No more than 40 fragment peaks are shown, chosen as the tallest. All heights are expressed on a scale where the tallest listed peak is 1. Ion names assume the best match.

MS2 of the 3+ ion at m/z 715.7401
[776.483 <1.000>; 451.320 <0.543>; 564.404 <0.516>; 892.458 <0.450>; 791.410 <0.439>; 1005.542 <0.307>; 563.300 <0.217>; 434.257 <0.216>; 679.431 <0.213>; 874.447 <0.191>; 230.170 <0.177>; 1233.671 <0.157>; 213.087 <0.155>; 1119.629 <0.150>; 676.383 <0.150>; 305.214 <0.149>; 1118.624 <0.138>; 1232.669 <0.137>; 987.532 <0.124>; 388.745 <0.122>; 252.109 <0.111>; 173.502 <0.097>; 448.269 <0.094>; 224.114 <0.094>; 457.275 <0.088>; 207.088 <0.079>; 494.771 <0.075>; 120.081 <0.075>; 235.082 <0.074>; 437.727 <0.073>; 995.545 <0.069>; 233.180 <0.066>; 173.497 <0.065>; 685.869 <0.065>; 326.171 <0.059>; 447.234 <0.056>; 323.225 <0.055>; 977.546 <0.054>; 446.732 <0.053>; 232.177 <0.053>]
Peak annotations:
451.320	y1 +K(+304.21)
564.404	y2 +I
679.431	y3 +D
776.483	y4 +P
388.745	y4 2+
457.275	y5 2+ +H
434.257	b1 +(+304.21)-E
563.300	b2 +E
676.383	b3 +L
791.410	b4 +D
892.458	b5 +T
1005.542	b6 +L
1118.624	b7 +L
1232.669	b8 +N
448.269	y5-H2O 2+
874.447	b5-H2O
987.532	b6-H2O
977.546	a6
213.087	int PD
224.114	int NH-CO
252.109	int NH
326.171	int PDI
305.214	intact tag
1119.629	b7 13C
1233.671	b8 13C
Proposed peptide: (+304.21)-EELDTLLNHPDIK(+304.21)
Confidence: confident
Modified residues: a TMTpro tag on the N-terminus and a TMTpro tag on K13; Mass error: +0.5 ppm; Intensity explained: 84%; Organism: Rattus norvegicus; Precursor neutral mass: 2144.198 Da

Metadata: The sample analysed here came from Rattus norvegicus. Conditions of this sample: material: whole brain. The peptides result from digestion with trypsin. Measured on Orbitrap Fusion (HCD).